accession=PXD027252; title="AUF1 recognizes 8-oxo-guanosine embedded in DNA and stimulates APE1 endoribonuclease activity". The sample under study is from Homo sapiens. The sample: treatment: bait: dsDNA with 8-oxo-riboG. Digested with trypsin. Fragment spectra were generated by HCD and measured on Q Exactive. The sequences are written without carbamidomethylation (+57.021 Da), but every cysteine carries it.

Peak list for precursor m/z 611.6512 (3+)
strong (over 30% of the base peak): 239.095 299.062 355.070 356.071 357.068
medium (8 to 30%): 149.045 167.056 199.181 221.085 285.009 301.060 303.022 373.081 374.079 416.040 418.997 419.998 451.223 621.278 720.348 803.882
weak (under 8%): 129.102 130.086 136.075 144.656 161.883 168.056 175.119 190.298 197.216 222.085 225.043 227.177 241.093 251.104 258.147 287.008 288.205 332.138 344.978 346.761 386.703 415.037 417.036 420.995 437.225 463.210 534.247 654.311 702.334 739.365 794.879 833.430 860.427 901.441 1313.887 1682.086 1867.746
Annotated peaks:
175.119	y1 +R
463.210	y4 +ACG
534.247	y5 +A
621.278	y6 +S
720.348	y7 +V
833.430	y8 +I
654.311	y12^2
739.365	y14^2 +GL
803.882	y15^2 +E
860.427	y16^2 +I
227.177	b2 +LI
901.441	b8
451.223	b8^2
702.334	y7-H2O
794.879	y15-H2O^2
199.181	a2
258.147	int(GLS)
Likeliest peptide: LIEGLSHEVIVSAACGR with a sodium ion in place of a proton (+21.982 Da) (unlocalised)
P(correct): 0.90
Protein: Protein RCC2 (RCC2, Q9P258)
Precursor neutral mass: 1831.932 Da